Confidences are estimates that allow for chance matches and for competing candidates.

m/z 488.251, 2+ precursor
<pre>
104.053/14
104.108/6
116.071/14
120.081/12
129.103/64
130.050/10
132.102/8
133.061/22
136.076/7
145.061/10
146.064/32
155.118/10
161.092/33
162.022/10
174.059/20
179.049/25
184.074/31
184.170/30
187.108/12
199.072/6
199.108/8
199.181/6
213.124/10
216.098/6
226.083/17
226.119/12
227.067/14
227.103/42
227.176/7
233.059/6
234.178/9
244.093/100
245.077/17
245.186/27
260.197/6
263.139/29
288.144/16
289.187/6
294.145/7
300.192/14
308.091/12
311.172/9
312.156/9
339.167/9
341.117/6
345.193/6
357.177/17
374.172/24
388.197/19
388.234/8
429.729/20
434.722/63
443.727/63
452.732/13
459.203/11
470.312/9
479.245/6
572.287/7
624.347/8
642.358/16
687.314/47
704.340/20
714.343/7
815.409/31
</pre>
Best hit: [+42.0106]-MERLDKAA
Match probability: 0.99
Explained intensity: 28%
Backbone bonds with an ion: 6 of 7
Order taken from the database: E2-R3
What each peak is: 161.09 (y2), 289.19 (y3), 174.06 (b1), 459.20 (b3), 572.29 (b4), 687.31 (b5), 815.41 (b6), 443.73 (b7^2), 434.72 (b7-H2O^2), 146.06 (a1), 479.25 (precursor-H2O^2), 104.05 (M immonium)

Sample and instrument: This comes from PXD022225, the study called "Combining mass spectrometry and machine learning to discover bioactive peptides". Taxon: Mus musculus. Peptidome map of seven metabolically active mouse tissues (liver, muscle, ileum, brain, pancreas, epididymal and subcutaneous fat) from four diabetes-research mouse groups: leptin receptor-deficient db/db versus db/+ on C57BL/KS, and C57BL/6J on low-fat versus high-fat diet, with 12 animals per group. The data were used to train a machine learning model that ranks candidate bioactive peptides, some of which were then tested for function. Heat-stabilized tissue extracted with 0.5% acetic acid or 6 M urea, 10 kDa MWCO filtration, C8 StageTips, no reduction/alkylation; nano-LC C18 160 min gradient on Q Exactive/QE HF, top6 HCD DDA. Prep note: protease digestion skipped. Note that fragmentation was by HCD.